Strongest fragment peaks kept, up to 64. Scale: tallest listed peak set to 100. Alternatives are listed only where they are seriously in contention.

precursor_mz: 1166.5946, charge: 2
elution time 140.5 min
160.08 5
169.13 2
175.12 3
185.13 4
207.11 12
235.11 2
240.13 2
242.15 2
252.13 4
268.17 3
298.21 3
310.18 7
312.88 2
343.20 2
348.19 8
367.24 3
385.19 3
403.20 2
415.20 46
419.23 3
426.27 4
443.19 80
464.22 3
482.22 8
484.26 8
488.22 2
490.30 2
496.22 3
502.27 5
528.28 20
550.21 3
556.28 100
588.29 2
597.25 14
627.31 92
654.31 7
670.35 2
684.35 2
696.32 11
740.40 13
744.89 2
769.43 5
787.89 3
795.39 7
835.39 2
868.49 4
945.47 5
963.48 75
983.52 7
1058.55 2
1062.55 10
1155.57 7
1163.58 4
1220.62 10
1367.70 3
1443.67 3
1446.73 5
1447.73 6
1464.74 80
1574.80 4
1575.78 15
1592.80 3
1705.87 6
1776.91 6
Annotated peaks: 185.13 is int(LA), 207.11 is int(AY-CO), 235.11 is int(AY), 242.15 is int(LQ), 252.13 is a3, 268.17 is int(VPA), 298.21 is int(LAL), 310.18 is y2, 348.19 is int(AYL), 367.24 is int(VPAV), 403.20 is int(PFGT), 415.20 is a4, 419.23 is int(AYLA), 426.27 is int(LALQ), 443.19 is b4, 464.22 is y4-H2O, 482.22 is y4, 502.27 is int(PFGTV), 528.28 is a5, 556.28 is b5, 597.25 is y5, 627.31 is b6, 684.35 is y13++, 696.32 is y6, 740.40 is b7, 787.89 is y15-H2O++, 795.39 is y7, 945.47 is y9-H2O, 963.48 is y9, 1062.55 is y10, 1220.62 is y12, 1446.73 is y14-H2O, 1447.73 is y14-H2O M+1, 1464.74 is y14, 1575.78 is y15-NH3, 1592.80 is y15, 1705.87 is y16, 1776.91 is y17
Possible peptides:
1. (-17.03)-QPAYLALQPFGTVPAVVDGDYK [0.99]
Modifications: cyclisation to pyroglutamate on the N-terminus
Error: -1.7 ppm
Bonds covered: 14 of 21
Source protein: Glutathione S-transferase F9 (GSTF9, O80852)
Observed mass: 2331.175 Da
Order not fixed by the main ion series: Q1-Y4, G11-T12, P14-A15, G19-D20, Y21-K22

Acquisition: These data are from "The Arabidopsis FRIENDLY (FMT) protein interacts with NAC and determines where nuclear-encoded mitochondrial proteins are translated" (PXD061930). The material is from Arabidopsis thaliana. Experimental condition: material: seedlings; time: 8 days growth, 6 h biotin labelling; medium: liquid medium; extract: streptavidin-purified biotinylated proteins, on-bead trypsin digest. Digestion was done with trypsin. The mass spectrometer used for acquisition was Q Exactive Plus.